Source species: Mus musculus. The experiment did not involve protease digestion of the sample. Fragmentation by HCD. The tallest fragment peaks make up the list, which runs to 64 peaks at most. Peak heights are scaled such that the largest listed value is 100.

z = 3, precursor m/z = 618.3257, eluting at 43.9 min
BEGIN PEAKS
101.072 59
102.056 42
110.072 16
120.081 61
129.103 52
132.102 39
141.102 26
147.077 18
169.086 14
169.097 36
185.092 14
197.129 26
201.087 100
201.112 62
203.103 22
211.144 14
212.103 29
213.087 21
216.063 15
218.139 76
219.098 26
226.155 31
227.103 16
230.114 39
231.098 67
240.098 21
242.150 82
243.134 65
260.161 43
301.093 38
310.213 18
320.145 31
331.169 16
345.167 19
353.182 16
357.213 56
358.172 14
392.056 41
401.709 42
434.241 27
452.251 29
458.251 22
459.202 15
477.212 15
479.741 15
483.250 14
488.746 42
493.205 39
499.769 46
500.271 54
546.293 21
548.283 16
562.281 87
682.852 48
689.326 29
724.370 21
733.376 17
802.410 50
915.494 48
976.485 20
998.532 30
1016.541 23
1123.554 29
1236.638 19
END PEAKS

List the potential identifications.
  PKPHSEAGTAFIQTQQL [0.99]

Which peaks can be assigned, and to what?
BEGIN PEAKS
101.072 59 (imm. Q)
102.056 42 (imm. E)
110.072 16 (imm. H)
120.081 61 (imm. F)
129.103 52 (unknown)
132.102 39 (y1)
141.102 26 (unknown)
147.077 18 (unknown)
169.086 14 (unknown)
169.097 36 (unknown)
185.092 14 (unknown)
197.129 26 (unknown)
201.087 100 (unknown)
201.112 62 (unknown)
203.103 22 (unknown)
211.144 14 (unknown)
212.103 29 (int(AGT-18))
213.087 21 (unknown)
216.063 15 (unknown)
218.139 76 (unknown)
219.098 26 (unknown)
226.155 31 (b2)
227.103 16 (unknown)
230.114 39 (int(AGT))
231.098 67 (unknown)
240.098 21 (unknown)
242.150 82 (y2-18)
243.134 65 (y2-17)
260.161 43 (y2)
301.093 38 (unknown)
310.213 18 (unknown)
320.145 31 (unknown)
331.169 16 (unknown)
345.167 19 (unknown)
353.182 16 (unknown)
357.213 56 (unknown)
358.172 14 (int(QTQ))
392.056 41 (unknown)
401.709 42 (unknown)
434.241 27 (unknown)
452.251 29 (unknown)
458.251 22 (unknown)
459.202 15 (unknown)
477.212 15 (unknown)
479.741 15 (b10-18(2+))
483.250 14 (unknown)
488.746 42 (b10(2+))
493.205 39 (unknown)
499.769 46 (unknown)
500.271 54 (unknown)
546.293 21 (unknown)
548.283 16 (unknown)
562.281 87 (b11(2+))
682.852 48 (b13(2+))
689.326 29 (unknown)
724.370 21 (b14-18(2+))
733.376 17 (b14(2+))
802.410 50 (unknown)
915.494 48 (unknown)
976.485 20 (b10)
998.532 30 (unknown)
1016.541 23 (unknown)
1123.554 29 (b11)
1236.638 19 (b12)
END PEAKS

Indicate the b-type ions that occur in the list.
b2, b10, b11, b12, b13 and b14.